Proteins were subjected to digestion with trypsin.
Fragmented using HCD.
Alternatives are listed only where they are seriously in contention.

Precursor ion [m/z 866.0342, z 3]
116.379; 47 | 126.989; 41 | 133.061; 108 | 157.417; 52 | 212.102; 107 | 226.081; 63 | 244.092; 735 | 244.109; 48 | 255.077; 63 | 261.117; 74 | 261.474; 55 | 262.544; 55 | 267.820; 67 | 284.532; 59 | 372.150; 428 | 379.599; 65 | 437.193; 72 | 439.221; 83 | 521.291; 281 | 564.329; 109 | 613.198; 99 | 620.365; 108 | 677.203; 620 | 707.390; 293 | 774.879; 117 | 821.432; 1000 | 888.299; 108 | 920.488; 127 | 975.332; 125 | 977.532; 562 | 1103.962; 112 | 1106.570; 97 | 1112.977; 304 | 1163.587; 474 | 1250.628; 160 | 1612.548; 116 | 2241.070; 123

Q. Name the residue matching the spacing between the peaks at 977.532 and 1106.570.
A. The spacing of 129.038 matches glutamate (E), whose residue mass is 129.043.

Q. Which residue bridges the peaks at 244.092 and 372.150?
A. A difference of 128.058 is observed; it matches glutamine (Q), residue mass 128.059.

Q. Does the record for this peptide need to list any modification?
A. Yes, it has oxidation on M8.

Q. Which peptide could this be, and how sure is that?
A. DQQPDSDM(ox)DPNSSGEGVNSVSSSIK [0.99]

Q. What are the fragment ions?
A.
| m/z | ion |
|---|---|
| 521.291 | y5 |
| 620.365 | y6 |
| 707.390 | y7 |
| 821.432 | y8 |
| 920.488 | y9 |
| 977.532 | y10 |
| 1106.570 | y11 |
| 1163.587 | y12 |
| 1250.628 | y13 |
| 774.879 | y16 2+ |
| 1112.977 | y22 2+ |
| 244.092 | b2 |
| 372.150 | b3 |
| 1103.962 | y22-H2O 2+ |
| 226.081 | b2-H2O |
| 212.102 | int(PN) |
| 677.203 | int(PDSDM(ox)D) |

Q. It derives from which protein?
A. Transformation/transcription domain-associated protein (TRRAP, Q9Y4A5), residues 2023 to 2047.